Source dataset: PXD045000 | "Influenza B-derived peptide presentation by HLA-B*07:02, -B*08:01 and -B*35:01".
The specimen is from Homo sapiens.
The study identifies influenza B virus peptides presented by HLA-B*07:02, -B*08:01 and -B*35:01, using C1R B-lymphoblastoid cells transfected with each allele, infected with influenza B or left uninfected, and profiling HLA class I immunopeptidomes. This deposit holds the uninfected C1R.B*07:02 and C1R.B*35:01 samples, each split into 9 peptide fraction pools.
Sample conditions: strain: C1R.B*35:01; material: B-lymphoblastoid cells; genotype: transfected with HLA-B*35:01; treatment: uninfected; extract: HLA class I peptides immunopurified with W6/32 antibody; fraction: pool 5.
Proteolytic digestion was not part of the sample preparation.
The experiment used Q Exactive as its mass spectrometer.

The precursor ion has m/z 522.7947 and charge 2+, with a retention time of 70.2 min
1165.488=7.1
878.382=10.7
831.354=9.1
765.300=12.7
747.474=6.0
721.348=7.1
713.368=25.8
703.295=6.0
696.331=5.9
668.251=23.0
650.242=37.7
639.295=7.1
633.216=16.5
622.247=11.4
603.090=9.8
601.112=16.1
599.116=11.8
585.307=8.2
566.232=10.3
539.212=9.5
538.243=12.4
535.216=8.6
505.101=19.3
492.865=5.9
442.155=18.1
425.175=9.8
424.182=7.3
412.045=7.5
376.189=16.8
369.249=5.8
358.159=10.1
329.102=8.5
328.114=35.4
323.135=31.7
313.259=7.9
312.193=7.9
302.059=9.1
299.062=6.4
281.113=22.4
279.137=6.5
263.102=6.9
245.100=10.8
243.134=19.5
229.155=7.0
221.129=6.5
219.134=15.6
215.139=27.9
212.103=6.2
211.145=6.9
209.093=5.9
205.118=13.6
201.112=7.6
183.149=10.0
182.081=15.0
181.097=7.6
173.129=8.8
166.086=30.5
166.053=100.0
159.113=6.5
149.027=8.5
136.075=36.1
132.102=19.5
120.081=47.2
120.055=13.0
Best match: M(+15.99)PAGLVAGLSL 90%
Modified residues: oxidation on M1 | Elemental formula: C46H81N11O14S | Intensity explained: 8% | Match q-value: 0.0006 | From protein: Transmembrane protein 14A (TMEM14A, Q9Y6G1) | Position in protein: 78-88 | Neutral mass: 1043.575 Da
Ion assignments:
1165.488=7.1 (?)
878.382=10.7 (?)
831.354=9.1 (?)
765.300=12.7 (?)
747.474=6.0 (?)
721.348=7.1 (?)
713.368=25.8 (b8)
703.295=6.0 (?)
696.331=5.9 (?)
668.251=23.0 (?)
650.242=37.7 (?)
639.295=7.1 (?)
633.216=16.5 (?)
622.247=11.4 (?)
603.090=9.8 (?)
601.112=16.1 (?)
599.116=11.8 (?)
585.307=8.2 (b6)
566.232=10.3 (?)
539.212=9.5 (?)
538.243=12.4 (?)
535.216=8.6 (?)
505.101=19.3 (?)
492.865=5.9 (?)
442.155=18.1 (?)
425.175=9.8 (?)
424.182=7.3 (?)
412.045=7.5 (?)
376.189=16.8 (?)
369.249=5.8 (?)
358.159=10.1 (?)
329.102=8.5 (?)
328.114=35.4 (?)
323.135=31.7 (?)
313.259=7.9 (?)
312.193=7.9 (?)
302.059=9.1 (?)
299.062=6.4 (?)
281.113=22.4 (?)
279.137=6.5 (?)
263.102=6.9 (?)
245.100=10.8 (?)
243.134=19.5 (?)
229.155=7.0 (?)
221.129=6.5 (?)
219.134=15.6 (y2)
215.139=27.9 (?)
212.103=6.2 (?)
211.145=6.9 (?)
209.093=5.9 (?)
205.118=13.6 (?)
201.112=7.6 (?)
183.149=10.0 (?)
182.081=15.0 (?)
181.097=7.6 (b2-64)
173.129=8.8 (?)
166.086=30.5 (?)
166.053=100.0 (?)
159.113=6.5 (?)
149.027=8.5 (?)
136.075=36.1 (?)
132.102=19.5 (y1)
120.081=47.2 (?)
120.055=13.0 (?)